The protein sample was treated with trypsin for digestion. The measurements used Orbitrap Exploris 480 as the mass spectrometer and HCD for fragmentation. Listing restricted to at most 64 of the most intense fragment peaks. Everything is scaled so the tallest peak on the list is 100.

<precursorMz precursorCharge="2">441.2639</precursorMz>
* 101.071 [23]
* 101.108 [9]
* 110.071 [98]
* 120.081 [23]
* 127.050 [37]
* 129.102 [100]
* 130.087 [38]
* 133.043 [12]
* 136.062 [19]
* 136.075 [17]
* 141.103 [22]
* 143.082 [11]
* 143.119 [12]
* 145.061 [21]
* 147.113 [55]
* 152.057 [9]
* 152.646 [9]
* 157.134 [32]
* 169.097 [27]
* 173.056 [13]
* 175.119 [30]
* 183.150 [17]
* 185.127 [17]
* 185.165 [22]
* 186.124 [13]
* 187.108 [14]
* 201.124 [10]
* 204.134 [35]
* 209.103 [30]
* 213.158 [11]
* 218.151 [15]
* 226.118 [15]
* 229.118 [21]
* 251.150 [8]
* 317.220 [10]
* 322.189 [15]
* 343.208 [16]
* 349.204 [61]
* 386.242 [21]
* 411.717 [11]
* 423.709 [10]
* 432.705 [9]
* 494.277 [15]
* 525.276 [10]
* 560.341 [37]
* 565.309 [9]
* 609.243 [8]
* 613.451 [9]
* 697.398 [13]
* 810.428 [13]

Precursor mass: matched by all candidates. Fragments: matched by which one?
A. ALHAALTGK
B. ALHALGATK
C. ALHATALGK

Chosen: C (ALHATALGK).

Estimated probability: 0.99
Assignments:
129.10 y1-H2O
110.07 H immonium
349.20 y7++
147.11 y1
130.09 y1-NH3
560.34 y6
204.13 y2
157.13 a2
209.10 internal HA
185.13 b2
494.28 b5
322.19 b3
187.11 y2-NH3
186.12 y2-H2O
697.40 y7
317.22 y3
565.31 b6
101.11 K immonium
251.15 internal LH